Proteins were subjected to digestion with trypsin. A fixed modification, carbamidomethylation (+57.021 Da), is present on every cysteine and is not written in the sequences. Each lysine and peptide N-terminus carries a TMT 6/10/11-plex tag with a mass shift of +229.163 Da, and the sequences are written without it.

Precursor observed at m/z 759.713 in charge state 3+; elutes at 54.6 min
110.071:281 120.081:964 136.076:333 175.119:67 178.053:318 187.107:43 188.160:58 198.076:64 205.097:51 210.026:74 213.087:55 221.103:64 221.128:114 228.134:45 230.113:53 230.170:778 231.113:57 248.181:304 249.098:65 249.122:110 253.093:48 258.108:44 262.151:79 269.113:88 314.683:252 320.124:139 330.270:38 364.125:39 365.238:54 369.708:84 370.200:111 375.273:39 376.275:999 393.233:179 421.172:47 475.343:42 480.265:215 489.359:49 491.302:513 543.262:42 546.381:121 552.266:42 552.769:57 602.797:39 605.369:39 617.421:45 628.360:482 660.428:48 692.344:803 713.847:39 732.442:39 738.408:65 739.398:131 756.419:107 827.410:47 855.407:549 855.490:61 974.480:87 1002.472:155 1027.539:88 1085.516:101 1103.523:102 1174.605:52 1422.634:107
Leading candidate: YSPDYFTFGDVQHDK [confident, 99%]
Modified residues: only the fixed ones
Calculated monoisotopic mass: 2276.1155 Da
Share of listed intensity explained: 80%
Bonds covered: 12 of 14
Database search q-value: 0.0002
Ion assignments:
* 376.275 = y1+
* 491.302 = y2+
* 628.360 = y3+
* 314.683 = y3++
* 756.419 = y4+
* 855.490 = y5+
* 1027.539 = y7+
* 1174.605 = y8+
* 393.233 = b1+
* 480.265 = b2+
* 692.344 = b4+
* 855.407 = b5+
* 1002.472 = b6+
* 1103.523 = b7+
* 1422.634 = b10+
* 738.408 = y4-H2O+
* 739.398 = y4-NH3+
* 369.708 = y4-H2O++
* 370.200 = y4-NH3++
* 1085.516 = b7-H2O+
* 365.238 = a1+
* 827.410 = a5+
* 974.480 = a6+
* 205.097 = int(FG)
* 213.087 = int(PD)
* 221.128 = int(FT-CO)
* 228.134 = int(VQ)
* 231.113 = int(FT-H2O)
* 249.122 = int(FT)
* 253.093 = int(HD)
* 320.124 = int(FGD)
* 421.172 = int(TFGD)
* 110.071 = Imm-H
* 120.081 = Imm-F
* 136.076 = Imm-Y
* 230.170 = intact tag